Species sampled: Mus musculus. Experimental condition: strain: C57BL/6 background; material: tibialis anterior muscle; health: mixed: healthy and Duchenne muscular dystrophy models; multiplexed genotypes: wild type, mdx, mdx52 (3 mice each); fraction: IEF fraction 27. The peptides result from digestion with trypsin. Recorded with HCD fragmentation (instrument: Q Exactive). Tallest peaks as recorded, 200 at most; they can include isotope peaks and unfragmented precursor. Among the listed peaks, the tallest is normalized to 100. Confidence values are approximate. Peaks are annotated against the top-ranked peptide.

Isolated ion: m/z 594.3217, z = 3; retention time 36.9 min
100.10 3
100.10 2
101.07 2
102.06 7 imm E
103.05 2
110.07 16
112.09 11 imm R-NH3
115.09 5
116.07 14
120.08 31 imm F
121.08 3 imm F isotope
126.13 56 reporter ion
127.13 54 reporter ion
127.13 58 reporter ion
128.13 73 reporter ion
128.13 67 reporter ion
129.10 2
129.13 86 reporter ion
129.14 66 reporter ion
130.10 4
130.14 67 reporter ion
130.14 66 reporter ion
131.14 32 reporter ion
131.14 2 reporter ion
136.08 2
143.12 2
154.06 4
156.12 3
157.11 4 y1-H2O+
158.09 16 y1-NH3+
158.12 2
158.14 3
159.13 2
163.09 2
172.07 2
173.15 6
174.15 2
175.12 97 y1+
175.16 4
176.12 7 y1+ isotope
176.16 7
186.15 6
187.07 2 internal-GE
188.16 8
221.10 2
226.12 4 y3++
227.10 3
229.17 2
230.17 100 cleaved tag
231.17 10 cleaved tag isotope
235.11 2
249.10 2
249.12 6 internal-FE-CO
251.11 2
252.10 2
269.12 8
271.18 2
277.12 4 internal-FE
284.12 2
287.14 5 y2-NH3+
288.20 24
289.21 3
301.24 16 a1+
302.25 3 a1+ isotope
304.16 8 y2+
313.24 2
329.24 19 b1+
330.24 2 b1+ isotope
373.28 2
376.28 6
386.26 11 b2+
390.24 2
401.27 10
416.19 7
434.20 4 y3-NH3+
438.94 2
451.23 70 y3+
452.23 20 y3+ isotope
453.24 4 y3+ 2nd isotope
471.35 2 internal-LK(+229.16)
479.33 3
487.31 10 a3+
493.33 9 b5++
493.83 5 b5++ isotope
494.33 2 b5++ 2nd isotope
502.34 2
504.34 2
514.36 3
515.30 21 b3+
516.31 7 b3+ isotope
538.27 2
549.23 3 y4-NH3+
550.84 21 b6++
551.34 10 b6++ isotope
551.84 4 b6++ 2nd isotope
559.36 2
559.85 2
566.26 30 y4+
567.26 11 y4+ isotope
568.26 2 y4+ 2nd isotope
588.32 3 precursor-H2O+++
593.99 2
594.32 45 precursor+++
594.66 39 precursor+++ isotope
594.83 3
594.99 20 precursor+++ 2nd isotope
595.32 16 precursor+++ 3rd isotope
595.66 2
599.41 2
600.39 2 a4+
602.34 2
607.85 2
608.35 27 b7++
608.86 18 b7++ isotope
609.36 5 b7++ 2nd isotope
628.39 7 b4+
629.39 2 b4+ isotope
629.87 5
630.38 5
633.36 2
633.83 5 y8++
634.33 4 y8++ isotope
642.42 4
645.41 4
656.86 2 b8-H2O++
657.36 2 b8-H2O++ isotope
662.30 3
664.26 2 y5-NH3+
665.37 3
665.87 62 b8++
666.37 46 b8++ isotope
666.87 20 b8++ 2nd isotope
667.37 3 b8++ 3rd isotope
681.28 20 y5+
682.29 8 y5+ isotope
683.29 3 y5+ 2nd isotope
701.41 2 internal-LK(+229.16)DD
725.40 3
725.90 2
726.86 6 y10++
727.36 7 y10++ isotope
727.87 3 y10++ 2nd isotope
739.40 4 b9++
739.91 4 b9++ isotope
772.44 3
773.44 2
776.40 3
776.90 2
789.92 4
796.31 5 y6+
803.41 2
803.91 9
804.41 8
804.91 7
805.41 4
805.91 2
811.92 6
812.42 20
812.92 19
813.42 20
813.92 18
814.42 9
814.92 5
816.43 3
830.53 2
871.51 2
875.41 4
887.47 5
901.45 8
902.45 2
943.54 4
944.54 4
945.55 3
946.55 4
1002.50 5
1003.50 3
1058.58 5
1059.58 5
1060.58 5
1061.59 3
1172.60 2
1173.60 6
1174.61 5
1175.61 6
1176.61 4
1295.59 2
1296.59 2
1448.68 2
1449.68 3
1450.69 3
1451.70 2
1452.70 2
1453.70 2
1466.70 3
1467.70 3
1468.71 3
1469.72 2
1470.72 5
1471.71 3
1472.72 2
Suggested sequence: (+229.16)-VGELK(+229.16)DDDFER (prob. 99%)
Modified residues: a TMT 6/10/11-plex tag on the N-terminus and a TMT 6/10/11-plex tag on K5 | Calculated mass: 1779.9409 Da | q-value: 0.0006 | Species: Mus musculus | Precursor neutral mass: 1779.943 Da | Stretches of unproven order: none